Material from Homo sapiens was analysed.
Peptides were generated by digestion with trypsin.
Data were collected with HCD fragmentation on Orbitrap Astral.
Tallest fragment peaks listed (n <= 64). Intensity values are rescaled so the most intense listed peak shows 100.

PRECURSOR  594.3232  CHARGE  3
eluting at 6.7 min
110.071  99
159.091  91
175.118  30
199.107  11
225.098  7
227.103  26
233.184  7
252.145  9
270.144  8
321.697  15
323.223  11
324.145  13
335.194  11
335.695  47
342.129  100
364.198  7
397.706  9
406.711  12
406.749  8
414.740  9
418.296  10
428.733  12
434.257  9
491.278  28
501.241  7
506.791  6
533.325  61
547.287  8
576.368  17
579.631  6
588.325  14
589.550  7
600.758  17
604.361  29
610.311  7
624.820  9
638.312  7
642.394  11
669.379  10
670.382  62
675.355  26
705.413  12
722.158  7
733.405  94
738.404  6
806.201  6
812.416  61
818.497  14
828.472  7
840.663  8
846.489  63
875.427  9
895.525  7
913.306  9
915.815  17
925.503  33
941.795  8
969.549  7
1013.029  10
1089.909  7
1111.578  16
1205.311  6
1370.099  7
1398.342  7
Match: (+304.21)-LDHWIHSYLHR 0.99
Modified residues: a TMTpro tag on the N-terminus | Theoretical neutral mass: 1779.9494 Da | Error: -0.9 ppm | Bond coverage: 8 of 10 | Protein: 1-phosphatidylinositol 4,5-bisphosphate phosphodiesterase delta-3 (PLCD3, Q8N3E9) | Observed mass: 1779.948 Da
Ions assigned: immonium H at 110.071, immonium W at 159.091, y1 at 175.118, internal HS at 225.098, internal HW at 324.145, b3++ at 335.695, y6-H2O++ at 397.706, y6++ at 406.711, b1 at 418.296, b4++ at 428.733, internal IHSY at 501.241, b2 at 533.325, y8-H2O++ at 547.287, y4 at 588.325, y9++ at 624.820, a3 at 642.394, b3 at 670.382, y5 at 675.355, y6 at 812.416, y7 at 925.503, b5 at 969.549, y8 at 1111.578